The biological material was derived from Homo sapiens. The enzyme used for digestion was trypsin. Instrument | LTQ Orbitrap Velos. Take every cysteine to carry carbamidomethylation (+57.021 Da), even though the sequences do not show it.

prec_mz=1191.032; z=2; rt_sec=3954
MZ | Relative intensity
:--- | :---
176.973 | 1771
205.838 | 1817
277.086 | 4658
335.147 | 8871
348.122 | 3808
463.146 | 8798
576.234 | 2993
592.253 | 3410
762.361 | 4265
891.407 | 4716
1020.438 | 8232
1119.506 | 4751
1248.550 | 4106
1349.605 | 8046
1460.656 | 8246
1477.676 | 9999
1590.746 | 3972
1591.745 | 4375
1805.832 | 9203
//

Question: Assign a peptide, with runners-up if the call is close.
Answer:
* MESDLTQLQSEVEEAVQECR - 99%

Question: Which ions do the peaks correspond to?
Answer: y2 335.147; y4 592.253; y6 762.361; y7 891.407; y8 1020.438; y9 1119.506; y10 1248.550; y15 1805.832; b3 348.122; b4 463.146; b5 576.234

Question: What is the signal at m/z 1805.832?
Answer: What appears at m/z 1805.832 is y15, namely the last 15 residues (TQLQSEVEEAVQECR), charge 1+.

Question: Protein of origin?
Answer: Myosin-6 (MYH6, P13533), residues 1732 to 1751.

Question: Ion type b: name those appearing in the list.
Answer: b3, b4 and b5.